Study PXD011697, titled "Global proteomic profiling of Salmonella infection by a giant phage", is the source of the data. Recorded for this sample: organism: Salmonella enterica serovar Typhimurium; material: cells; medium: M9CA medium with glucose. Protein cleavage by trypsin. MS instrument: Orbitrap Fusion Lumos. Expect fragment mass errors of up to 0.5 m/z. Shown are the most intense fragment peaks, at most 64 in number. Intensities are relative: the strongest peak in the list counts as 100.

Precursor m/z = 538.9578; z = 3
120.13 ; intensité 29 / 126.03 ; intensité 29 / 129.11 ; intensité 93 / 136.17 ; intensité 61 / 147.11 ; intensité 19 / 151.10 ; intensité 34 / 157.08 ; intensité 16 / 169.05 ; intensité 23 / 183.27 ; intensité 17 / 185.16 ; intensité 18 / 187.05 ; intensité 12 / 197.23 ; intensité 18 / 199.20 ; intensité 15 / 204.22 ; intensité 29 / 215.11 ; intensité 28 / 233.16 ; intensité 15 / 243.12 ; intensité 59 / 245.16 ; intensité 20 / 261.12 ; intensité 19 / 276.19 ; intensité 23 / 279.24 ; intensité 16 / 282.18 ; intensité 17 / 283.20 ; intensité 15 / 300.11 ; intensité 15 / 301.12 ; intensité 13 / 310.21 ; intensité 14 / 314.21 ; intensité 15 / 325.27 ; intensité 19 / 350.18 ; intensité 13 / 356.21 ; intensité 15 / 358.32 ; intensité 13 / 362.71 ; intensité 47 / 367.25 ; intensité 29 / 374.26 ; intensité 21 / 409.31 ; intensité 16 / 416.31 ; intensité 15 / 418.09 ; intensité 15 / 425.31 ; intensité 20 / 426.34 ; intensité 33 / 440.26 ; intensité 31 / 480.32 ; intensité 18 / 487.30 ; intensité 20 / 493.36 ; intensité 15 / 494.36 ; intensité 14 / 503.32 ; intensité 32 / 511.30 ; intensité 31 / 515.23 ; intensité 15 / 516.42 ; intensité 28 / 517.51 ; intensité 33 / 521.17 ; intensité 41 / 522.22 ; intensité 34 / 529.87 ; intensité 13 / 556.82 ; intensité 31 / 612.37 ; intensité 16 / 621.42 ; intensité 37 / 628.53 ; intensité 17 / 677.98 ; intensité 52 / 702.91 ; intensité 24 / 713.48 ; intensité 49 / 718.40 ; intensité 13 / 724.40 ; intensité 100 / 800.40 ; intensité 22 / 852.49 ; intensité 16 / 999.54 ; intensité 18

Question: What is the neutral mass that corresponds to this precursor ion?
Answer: 1613.852 Da, found by subtracting 1.00728 from the m/z and multiplying the difference by 3.

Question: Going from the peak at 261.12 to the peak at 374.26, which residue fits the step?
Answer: The distance between the peaks is 113.14, which fits the residue mass of leucine or isoleucine (L/I), 113.08.

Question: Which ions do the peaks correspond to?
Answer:
120.13  immonium F
129.11  y1-H2O
136.17  immonium Y
147.11  y1
204.22  y2
233.16  a2
243.12  b2-H2O
261.12  b2
314.21  y5++
350.18  y3-NH3
356.21  b3-H2O
362.71  y6++
367.25  y3
374.26  b3
480.32  y4
503.32  b4
556.82  y9++
621.42  y10++
677.98  y11++
713.48  y12++
724.40  y6
852.49  y7
999.54  y8

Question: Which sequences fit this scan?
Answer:
#1 (+42.01)-M(+15.99)ALELFKPFIYGK (prob. 90%)